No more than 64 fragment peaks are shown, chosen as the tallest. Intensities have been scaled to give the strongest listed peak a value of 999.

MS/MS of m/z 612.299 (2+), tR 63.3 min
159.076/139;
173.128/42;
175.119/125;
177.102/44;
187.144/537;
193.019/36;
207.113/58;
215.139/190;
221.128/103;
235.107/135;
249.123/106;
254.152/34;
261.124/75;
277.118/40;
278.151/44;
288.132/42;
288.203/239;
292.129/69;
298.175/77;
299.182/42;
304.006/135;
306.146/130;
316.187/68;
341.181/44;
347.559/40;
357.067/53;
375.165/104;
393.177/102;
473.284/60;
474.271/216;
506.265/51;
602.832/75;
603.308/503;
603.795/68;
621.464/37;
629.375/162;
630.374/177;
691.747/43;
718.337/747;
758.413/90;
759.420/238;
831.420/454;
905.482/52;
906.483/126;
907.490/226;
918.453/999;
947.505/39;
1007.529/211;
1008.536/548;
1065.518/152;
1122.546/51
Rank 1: TGFSLDEGELR
Reliability: high
Runners-up: none found
Explained intensity: 53%
Backbone bonds with an ion: 9 of 10
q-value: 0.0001
From protein: NSFL1 cofactor p47 (nsfl1c, Q5U3U1)
Taxon: Danio rerio
Observed mass: 1222.583 Da
Order not fixed by the main ion series: G8-E9
Peaks accounted for:
918.45: y8
718.34: y6
603.31: y5
831.42: y7
288.20: y2
474.27: y4
1065.52: y9
159.08: b2
235.11: internal FS
306.15: b3
175.12: y1
375.17: b4-H2O
393.18: b4
292.13: internal GFS
207.11: internal FS-CO
1122.55: y10
506.27: b5
278.15: a3
288.13: b3-H2O

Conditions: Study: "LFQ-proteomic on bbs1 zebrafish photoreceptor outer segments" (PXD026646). The sample was taken from Danio rerio. Sample conditions: material: photoreceptor outer segments (retina); genotype: bbs1 knockout; time: adult, 5 months; extract: sucrose gradient enriched outer segments. Protein cleavage by trypsin. These are HCD spectra acquired on Q Exactive HF.